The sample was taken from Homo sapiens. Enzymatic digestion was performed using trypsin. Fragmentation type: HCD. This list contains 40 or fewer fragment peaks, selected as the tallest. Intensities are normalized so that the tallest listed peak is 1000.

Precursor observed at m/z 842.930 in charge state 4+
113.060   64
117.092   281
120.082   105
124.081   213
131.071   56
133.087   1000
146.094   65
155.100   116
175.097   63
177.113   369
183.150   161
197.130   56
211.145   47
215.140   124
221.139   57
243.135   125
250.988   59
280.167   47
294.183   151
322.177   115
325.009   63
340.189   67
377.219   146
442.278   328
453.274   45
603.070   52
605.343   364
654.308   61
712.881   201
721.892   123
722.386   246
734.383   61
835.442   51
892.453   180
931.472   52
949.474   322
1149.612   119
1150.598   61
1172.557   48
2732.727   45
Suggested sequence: EIPLPGPSSLDSFGN(deam)LDVSPPVTVGGTEYPLGR, highly likely
PTMs: deamidation on N15
Explained intensity: 47%
Source protein: Protein-arginine deiminase type-1 (PADI1, Q9ULC6)
Protein's organism: Homo sapiens
Measured neutral mass: 3367.691 Da
Order not fixed by the main ion series: E1-I2, P5-S19, P20-V22, T23-V24, P30-R33
Marked peaks:
immonium F 120.082
internal IP-28 183.150
internal PV 197.130
internal IP 211.145
a(2) 215.140
b(2) 243.135
internal PPV 294.183
b(3)-18 322.177
b(3) 340.189
y(4) 442.278
b(4) 453.274
y(5) 605.343
y(14)-18^2 712.881
y(14)^2 721.892
y(6) 734.383
y(7) 835.442
y(8) 892.453
y(9)-18 931.472
y(9) 949.474
y(11) 1149.612